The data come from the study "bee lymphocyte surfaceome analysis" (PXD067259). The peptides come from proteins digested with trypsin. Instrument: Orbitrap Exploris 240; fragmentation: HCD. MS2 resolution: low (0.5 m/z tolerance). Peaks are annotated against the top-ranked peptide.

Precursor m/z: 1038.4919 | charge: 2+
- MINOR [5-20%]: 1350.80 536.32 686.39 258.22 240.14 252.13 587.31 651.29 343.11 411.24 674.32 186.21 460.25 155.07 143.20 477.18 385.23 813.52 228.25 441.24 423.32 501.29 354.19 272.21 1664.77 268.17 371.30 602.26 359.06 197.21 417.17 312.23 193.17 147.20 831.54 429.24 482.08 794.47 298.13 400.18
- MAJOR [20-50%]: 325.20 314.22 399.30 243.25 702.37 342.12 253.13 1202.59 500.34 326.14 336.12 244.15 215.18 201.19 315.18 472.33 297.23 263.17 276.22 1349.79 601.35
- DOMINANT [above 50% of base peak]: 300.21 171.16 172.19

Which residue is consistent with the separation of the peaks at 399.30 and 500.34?
A gap of 101.04 fits threonine (T), residue mass 101.05.

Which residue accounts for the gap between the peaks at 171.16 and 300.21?
The match is glutamate (E): gap 129.05, residue mass 129.04.

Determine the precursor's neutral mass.
The value is 2074.969 Da, the product of (m/z − 1.00728) and 2.

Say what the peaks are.
147.20,y1 +K
399.30,y3 +HD
500.34,y4 +T
601.35,y5 +T
702.37,y6 +T
831.54,y7 +E
1202.59,y10 +EEL
1349.79,y11 +F
171.16,b2 +VA
300.21,b3 +E
813.52,y7-H2O
143.20,a2
272.21,a3
385.23,a4
400.18,y3 13C
1350.80,y11 13C

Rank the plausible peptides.
VAELADQFEELETTTHDK [high]

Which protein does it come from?
Spectrin beta chain (LOC411744, A0A7M7GUT9), residues 1353 to 1370; it is shared, with other genes numbering 1.

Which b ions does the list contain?
b2 and b3.